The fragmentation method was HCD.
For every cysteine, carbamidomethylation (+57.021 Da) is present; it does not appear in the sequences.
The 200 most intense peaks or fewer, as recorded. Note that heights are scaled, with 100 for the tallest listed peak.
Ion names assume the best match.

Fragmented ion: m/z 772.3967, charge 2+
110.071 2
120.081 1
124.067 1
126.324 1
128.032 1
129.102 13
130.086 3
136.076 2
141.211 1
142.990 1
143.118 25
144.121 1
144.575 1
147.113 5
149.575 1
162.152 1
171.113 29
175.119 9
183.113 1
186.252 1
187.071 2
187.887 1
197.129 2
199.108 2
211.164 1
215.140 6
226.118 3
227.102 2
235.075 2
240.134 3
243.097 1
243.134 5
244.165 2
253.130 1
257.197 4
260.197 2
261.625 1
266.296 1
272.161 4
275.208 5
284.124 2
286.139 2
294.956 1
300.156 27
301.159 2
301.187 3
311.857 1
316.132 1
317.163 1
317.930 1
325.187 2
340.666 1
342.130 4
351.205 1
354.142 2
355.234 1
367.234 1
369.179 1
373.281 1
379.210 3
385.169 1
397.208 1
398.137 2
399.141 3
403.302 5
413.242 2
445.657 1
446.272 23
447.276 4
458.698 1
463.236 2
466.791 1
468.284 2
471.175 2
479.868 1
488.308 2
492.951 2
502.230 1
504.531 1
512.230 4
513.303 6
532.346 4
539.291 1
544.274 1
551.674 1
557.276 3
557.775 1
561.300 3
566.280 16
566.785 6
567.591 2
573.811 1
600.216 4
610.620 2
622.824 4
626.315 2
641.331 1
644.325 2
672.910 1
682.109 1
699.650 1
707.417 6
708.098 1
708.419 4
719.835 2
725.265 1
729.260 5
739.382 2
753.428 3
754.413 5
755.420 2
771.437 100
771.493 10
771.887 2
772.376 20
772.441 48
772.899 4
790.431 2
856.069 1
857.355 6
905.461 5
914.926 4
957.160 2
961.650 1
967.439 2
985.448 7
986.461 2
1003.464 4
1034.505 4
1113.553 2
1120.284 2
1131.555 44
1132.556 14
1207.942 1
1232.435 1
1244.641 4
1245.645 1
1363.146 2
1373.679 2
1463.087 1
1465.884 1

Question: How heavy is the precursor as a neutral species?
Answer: 1542.779 Da, which is the difference m/z − 1.00728 multiplied by 2.

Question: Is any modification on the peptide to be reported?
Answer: Negative.

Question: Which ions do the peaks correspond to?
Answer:
- 147.113: y1 +K
- 275.208: y2 +K
- 403.302: y3 +K
- 532.346: y4 +E
- 790.431: y6 +EE
- 905.461: y7 +D
- 1034.505: y8 +E
- 1131.555: y9 +P
- 566.280: y9^2
- 1244.641: y10 +L
- 622.824: y10^2
- 1373.679: y11 +E
- 171.113: b2 +GL
- 300.156: b3 +E
- 413.242: b4 +L
- 129.102: y1-H2O
- 130.086: y1-NH3
- 257.197: y2-H2O
- 1113.553: y9-H2O
- 557.276: y9-H2O^2
- 143.118: a2
- 272.161: a3
- 199.108: internal PE-CO
- 215.140: internal LE-CO
- 227.102: internal PE
- 243.134: internal LE
- 342.130: internal PED
- 471.175: internal PEDE
- 600.216: internal PEDEE
- 729.260: internal PEDEEE
- 144.121: a2 isotope
- 301.159: b3 isotope
- 557.775: y9-H2O^2 isotope
- 566.785: y9^2 isotope
- 1132.556: y9 isotope
- 1245.645: y10 isotope

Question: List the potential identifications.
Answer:
1. GLELPEDEEEKKK (secure)

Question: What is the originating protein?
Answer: Putative heat shock protein HSP 90-alpha A5 (HSP90AA5P, Q58FG0), residues 233 to 245 (not unique: other genes encoding it, 3).

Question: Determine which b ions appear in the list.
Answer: b2, b3 and b4.

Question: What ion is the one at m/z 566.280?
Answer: Ion: y9^2. m/z: 566.280. Corresponds to the last 9 residues (PEDEEEKKK), charge 2+.